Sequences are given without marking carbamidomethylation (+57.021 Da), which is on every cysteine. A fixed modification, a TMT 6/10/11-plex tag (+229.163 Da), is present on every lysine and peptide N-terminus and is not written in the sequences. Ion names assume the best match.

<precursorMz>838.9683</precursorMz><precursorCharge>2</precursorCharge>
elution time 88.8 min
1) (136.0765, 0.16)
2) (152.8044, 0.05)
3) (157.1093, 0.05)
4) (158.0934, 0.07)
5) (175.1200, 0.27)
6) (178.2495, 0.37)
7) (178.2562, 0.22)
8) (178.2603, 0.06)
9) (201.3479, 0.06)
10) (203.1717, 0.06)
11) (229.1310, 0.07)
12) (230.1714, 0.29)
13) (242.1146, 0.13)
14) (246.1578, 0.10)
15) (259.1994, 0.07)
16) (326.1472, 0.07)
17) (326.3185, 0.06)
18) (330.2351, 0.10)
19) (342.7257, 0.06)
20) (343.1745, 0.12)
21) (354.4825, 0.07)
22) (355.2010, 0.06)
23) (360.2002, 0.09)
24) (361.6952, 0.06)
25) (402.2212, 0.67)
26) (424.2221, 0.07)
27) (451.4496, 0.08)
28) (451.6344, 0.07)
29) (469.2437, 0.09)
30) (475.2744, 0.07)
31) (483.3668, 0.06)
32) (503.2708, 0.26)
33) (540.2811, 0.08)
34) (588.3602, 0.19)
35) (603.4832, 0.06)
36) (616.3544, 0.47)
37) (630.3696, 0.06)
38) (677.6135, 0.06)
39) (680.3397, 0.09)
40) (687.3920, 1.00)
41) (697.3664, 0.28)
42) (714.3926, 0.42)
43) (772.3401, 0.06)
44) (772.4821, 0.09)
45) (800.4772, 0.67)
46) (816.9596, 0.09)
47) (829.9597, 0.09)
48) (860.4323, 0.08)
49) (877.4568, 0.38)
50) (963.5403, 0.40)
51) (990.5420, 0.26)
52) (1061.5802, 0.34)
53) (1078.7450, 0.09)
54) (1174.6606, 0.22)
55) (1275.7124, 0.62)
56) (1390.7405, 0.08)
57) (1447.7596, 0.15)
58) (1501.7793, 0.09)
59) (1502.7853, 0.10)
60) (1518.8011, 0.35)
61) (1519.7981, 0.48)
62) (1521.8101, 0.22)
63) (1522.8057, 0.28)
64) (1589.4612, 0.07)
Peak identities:
175.1200 → y1
246.1578 → y2
360.2002 → y3
714.3926 → y7
877.4568 → y8
990.5420 → y9
1061.5802 → y10
1174.6606 → y11
1275.7124 → y12
1390.7405 → y13
402.2212 → b2
503.2708 → b3
616.3544 → b4
687.3920 → b5
800.4772 → b6
963.5403 → b7
157.1093 → y1-H2O
158.0934 → y1-NH3
229.1310 → y2-NH3
343.1745 → y3-NH3
697.3664 → y7-NH3
860.4323 → y8-NH3
259.1994 → a1
475.2744 → a3
588.3602 → a4
772.4821 → a6
829.9597 → p-H2O 2+
242.1146 → int. PSG
355.2010 → int. PSGL
469.2437 → int. PSGLN
540.2811 → int. PSGLNA
136.0765 → Y immonium
230.1714 → tag ion
Putative peptide: GDTLAIYPSGLNAR - 0.99
Precursor mass error: +7.4 ppm
Backbone bonds with an ion: 10 of 13
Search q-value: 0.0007
Source protein: Selenocysteine-specific elongation factor (Dhaf_4266, B8FUK1)
Location: 209-222
Species: Desulfitobacterium hafniense
Neutral mass: 1675.922 Da

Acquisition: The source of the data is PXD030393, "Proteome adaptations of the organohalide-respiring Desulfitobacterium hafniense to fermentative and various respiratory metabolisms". Sample species: Desulfitobacterium hafniense DCB-2. Sample conditions: strain: DCB-2; material: cells; extract: OFF-Gel peptide fraction; fraction: 08. Proteolysis: trypsin. Instrument and fragmentation method: Orbitrap Fusion Lumos, HCD.